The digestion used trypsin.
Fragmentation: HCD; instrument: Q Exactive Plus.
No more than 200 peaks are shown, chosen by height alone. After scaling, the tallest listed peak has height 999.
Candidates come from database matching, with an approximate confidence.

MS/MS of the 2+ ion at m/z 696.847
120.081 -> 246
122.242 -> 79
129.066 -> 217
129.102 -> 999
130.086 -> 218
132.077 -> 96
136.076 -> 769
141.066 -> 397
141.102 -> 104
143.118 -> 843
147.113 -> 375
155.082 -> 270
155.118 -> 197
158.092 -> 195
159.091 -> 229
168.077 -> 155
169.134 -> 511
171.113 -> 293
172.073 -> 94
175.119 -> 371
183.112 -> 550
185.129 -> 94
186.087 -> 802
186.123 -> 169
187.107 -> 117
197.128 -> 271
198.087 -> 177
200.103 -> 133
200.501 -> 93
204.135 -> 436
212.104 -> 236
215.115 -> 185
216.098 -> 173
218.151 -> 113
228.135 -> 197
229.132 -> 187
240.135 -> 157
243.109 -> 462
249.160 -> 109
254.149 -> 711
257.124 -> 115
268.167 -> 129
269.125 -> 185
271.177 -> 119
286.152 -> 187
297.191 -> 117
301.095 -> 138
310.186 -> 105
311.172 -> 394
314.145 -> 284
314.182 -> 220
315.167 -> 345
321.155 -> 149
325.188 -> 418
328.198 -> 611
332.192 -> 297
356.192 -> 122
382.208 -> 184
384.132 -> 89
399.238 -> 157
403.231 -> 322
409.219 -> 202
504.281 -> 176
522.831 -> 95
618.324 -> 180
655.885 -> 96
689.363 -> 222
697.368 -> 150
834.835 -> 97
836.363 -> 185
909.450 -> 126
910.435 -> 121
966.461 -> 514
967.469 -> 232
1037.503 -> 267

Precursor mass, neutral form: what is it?
It comes to 1391.679 Da, via (m/z − 1.00728) × 2.

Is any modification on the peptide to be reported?
None to report.

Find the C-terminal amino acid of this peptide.
It is lysine (K).

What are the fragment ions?
147.113 y1
204.135 y2
332.192 y3
403.231 y4
504.281 y5
618.324 y6
689.363 y7
909.450 y9
966.461 y10
1037.503 y11
171.113 b2
228.135 b3
356.192 b5
129.102 y1-H2O
130.086 y1-NH3
186.123 y2-H2O
187.107 y2-NH3
314.182 y3-H2O
315.167 y3-NH3
409.219 b6-H2O
143.118 a2
328.198 a5
186.087 int GGA
200.103 int GAA
257.124 int AQG
136.076 immonium Y
967.469 y10 iso1

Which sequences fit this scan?
GLGGAAGGYANTAQGK
Match confidence: 99%
Alternative assignments: none close

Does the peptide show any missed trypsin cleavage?
Count: 0.